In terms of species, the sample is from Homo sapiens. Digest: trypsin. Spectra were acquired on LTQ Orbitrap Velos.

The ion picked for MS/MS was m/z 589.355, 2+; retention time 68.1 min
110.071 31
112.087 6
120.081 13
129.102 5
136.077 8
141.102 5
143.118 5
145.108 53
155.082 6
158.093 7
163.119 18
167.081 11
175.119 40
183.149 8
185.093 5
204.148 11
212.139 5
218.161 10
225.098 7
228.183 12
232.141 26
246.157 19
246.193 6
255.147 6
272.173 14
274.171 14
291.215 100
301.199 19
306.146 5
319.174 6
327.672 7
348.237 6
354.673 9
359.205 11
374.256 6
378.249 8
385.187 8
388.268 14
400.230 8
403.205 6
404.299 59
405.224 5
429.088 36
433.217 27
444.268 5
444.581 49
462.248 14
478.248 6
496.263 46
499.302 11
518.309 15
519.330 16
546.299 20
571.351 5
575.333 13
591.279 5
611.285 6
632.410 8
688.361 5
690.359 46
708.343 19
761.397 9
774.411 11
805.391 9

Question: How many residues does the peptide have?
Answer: 8 residues in total.

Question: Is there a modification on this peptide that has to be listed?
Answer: Yes. On the peptide: an iTRAQ 4-plex tag on the N-terminus and an iTRAQ 4-plex tag on K8.

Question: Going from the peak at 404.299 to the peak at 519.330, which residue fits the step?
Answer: It works out to 115.031, which fits aspartate (D) (residue mass 115.027).

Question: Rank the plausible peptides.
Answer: (itraq4)-SSNLLDLK(itraq4) (confident)

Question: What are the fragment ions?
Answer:
tag ion: 145.108
a1: 204.148
b1: 232.141
y1: 291.215
b2: 319.174
y2: 404.299
a3: 405.224
b3: 433.217
a4: 518.309
y3: 519.330
b4: 546.299
y4: 632.410
b6: 774.411

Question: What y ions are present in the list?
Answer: y1, y2, y3 and y4.

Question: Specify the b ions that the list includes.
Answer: b1, b2, b3, b4 and b6.

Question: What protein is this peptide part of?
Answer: Histone-arginine methyltransferase CARM1 (CARM1, Q86X55), residues 463 to 470.